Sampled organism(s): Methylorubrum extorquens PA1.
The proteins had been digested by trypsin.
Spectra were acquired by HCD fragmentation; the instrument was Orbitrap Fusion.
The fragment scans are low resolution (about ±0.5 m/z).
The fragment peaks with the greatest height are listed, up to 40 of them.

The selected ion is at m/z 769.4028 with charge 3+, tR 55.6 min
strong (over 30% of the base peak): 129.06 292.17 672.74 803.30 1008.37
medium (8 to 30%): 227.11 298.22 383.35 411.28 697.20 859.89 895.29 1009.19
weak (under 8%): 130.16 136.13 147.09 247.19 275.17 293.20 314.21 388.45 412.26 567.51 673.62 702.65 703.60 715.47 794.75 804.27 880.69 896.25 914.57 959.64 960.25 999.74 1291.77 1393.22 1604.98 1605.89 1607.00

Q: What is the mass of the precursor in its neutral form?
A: The neutral mass is 2305.187 Da, from (m/z − 1.00728) × 3.

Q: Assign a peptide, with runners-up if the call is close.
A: YKPEAIPDTPADKLYSEGLAK
Match confidence: secure

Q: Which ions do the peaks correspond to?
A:
147.09: y1
388.45: y4
880.69: y8
1291.77: y12
1604.98: y15
803.30: y15 2+
859.89: y16 2+
895.29: y17 2+
959.64: y18 2+
1008.37: y19 2+
672.74: y19 3+
292.17: b2
702.65: b6
914.57: b8
129.06: y1-H2O
314.21: y3-NH3
275.17: b2-NH3
697.20: y13 2+ or b19 3+
703.60: b6 isotope
1605.89: y15 isotope

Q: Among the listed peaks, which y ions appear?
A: y1, y4, y8, y12, y15, y16, y17, y18 and y19.

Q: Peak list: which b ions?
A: b2, b6 and b8.

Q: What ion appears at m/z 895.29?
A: The identity of the m/z 895.29 peak is y17 2+: the last 17 residues (AIPDTPADKLYSEGLAK), charge 2+.